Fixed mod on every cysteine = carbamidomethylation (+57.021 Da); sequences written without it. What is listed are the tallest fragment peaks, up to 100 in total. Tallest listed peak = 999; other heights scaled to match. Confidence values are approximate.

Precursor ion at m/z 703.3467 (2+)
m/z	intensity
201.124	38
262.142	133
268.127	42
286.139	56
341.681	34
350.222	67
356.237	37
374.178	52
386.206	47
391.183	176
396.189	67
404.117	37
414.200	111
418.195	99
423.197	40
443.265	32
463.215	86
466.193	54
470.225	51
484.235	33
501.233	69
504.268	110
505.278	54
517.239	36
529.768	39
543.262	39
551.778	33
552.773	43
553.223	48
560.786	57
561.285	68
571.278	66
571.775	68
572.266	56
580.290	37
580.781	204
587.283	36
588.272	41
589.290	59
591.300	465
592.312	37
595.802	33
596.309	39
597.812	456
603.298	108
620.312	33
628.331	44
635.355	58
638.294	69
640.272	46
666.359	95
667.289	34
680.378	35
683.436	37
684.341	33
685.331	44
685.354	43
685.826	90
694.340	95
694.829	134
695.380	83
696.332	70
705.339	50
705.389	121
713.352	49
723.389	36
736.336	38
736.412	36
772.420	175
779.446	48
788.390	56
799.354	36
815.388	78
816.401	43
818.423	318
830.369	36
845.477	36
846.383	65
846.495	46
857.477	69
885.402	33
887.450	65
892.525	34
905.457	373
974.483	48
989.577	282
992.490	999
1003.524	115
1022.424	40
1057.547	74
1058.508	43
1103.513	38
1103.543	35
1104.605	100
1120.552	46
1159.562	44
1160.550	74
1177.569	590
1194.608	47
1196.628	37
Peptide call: DLGQSSNLSLEDK
Confidence: very strong, 99%
Next best: nothing close
Modifications: none | Theoretical neutral mass: 1404.6733 Da | Backbone bonds with an ion: 9 of 12 | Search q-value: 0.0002 | Observed mass: 1404.679 Da
Fragment ions: 201.124 [a2], 262.142 [y2], 268.127 [b3-H2O], 286.139 [b3], 386.206 [a4], 391.183 [y3], 396.189 [b4-H2O], 414.200 [b4], 501.233 [b5], 504.268 [y4], 551.778 [y10-H2O++], 560.786 [y10++], 561.285 [y10++ isotope], 580.290 [y11-H2O++], 580.781 [y11-NH3++], 588.272 [b6], 589.290 [y11++], 591.300 [y5], 694.340 [p-H2O++], 694.829 [p-NH3++], 815.388 [b8], 818.423 [y7], 885.402 [b9-NH3], 887.450 [y8-H2O], 905.457 [y8], 974.483 [y9-H2O], 992.490 [y9], 1103.513 [y10-NH3], 1120.552 [y10], 1159.562 [y11-H2O], 1160.550 [y11-NH3], 1177.569 [y11]

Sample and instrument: The sample comes from Adineta vaga. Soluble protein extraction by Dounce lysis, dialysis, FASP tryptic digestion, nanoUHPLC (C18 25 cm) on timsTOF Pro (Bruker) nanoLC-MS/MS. Sample conditions: material: whole animal soluble protein extract. Digestion of the proteins employed trypsin. The instrument used was timsTOF Pro.